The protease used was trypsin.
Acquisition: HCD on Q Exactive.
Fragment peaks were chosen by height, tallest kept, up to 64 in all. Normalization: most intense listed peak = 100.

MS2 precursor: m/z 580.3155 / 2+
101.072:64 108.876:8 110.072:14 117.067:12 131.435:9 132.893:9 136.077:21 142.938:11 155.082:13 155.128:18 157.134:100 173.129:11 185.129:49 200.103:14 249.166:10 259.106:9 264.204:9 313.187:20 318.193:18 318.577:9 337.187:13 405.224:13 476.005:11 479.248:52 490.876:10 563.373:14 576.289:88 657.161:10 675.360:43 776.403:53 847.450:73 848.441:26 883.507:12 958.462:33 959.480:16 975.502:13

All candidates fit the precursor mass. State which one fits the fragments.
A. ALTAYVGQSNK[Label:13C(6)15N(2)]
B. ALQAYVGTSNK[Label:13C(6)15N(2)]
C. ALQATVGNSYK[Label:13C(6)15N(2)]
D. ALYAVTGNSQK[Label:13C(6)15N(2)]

It is C, ALQATVGNSYK[Label:13C(6)15N(2)]. Compare the matched b and y ions: 3 for A, 6 for B, 10 for C and 3 for D.

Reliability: 99%
Fragment ions: 155.128: y(1), 318.193: y(2), 405.224: y(3), 576.289: y(5), 675.360: y(6), 776.403: y(7), 847.450: y(8), 975.502: y(9), 185.129: b(2), 313.187: b(3), 958.462: y(9)-NH3, 479.248: y(9)-H2O²⁺, 157.134: a(2), 200.103: internal QA, 259.106: internal GNS, 101.072: imm Q, 136.077: imm Y